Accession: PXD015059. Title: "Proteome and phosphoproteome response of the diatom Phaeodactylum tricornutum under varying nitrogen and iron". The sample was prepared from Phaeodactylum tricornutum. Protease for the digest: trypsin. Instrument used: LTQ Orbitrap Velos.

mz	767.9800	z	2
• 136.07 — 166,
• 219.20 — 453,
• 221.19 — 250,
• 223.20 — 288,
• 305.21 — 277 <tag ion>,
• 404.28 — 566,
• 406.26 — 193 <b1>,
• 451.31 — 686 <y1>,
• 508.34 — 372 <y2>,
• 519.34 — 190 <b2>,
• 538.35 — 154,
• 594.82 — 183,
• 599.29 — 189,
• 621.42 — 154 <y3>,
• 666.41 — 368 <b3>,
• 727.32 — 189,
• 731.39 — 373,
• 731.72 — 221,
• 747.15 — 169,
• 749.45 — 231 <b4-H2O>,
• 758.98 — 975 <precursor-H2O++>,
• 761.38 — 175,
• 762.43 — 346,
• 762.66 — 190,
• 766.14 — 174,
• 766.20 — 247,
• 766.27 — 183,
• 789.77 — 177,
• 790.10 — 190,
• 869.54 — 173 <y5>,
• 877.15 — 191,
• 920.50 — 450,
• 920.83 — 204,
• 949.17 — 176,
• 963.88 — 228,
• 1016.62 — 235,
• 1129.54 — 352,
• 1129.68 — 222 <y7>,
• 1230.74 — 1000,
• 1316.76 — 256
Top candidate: [+304.2054]-TLFTFLGK[+304.2054]
Reliability: 0.99
Bond coverage: 6 of 7
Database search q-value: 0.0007
From protein: Clu domain-containing protein (PHATRDRAFT_43732, B7FT97)
Neutral mass: 1533.945 Da